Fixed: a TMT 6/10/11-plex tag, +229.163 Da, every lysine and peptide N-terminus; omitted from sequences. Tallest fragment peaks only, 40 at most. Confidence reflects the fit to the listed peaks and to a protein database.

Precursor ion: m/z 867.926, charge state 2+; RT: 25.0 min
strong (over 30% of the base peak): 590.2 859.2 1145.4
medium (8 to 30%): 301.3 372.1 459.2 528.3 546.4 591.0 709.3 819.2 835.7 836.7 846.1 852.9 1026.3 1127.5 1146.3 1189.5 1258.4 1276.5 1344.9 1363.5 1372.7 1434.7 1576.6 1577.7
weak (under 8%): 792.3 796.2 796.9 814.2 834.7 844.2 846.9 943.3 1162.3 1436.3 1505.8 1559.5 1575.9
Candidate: AASSYSFSDLNSTR
Chance of being right: 0.99
Alternatives: none
Monoisotopic mass: 1733.8423 Da
Share of listed intensity explained: 72%
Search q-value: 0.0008
Source protein: Emerin (EMD, P50402)
Position in protein: 55-68
Taxon: Homo sapiens
Neutral mass: 1733.837 Da
Termini: one end was not made by the enzyme
Fragment matches:
| m/z | ion |
|---|---|
| 590.2 | y5 |
| 792.3 | y7 |
| 1026.3 | y9 |
| 1189.5 | y10 |
| 1276.5 | y11 |
| 1363.5 | y12 |
| 1434.7 | y13 |
| 301.3 | b1 |
| 372.1 | b2 |
| 459.2 | b3 |
| 546.4 | b4 |
| 709.3 | b5 |
| 796.2 | b6 |
| 943.3 | b7 |
| 1145.4 | b9 |
| 1372.7 | b11 |
| 528.3 | b4-18 |
| 1127.5 | b9-18 |
| 1258.4 | b10 or y11-18 |
| 859.2 | precursor-18(2+) |
| 591.0 | y5 M+1 |
| 1146.3 | b9 M+1 |

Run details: Source species: Homo sapiens. The sample: material: nuclear lysate; extract: streptavidin enrichment of biotin-tagged chromatin proteins. Cleaved with trypsin. Instrument: LTQ Orbitrap; fragmentation: CID. MS2 resolution: low (0.5 m/z tolerance).